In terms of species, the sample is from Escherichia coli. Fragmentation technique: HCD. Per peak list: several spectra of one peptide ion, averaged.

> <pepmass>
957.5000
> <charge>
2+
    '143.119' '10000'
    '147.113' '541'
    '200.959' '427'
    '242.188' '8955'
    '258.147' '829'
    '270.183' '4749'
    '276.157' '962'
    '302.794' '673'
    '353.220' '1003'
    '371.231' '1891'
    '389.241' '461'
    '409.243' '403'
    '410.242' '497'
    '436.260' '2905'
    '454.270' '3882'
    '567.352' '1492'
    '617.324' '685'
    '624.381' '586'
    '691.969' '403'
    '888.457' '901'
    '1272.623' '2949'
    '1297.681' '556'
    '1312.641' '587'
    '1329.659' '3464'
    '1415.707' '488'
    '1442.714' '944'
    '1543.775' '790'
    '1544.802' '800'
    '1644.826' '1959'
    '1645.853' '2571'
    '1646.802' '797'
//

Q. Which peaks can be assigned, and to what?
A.
y1 +K 147.113
y2 +E 276.157
y3 +L 389.241
y5 +NN 617.324
y7 +RD 888.457
y11 1272.623
y14 +TLG 1543.775
y15 +T 1644.826
b2 +(cam)-IV 270.183
b3 +T 371.231
b12 1297.681
y2-18 258.147
b3-18 353.220
b4-18 454.270
b5-18 567.352
b6-18 624.381
a1 143.119
a2 242.188
y14+i 1544.802
y15+i 1645.853

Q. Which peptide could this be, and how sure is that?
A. (cam)-IVTTLGPATDRDNNLEK - firm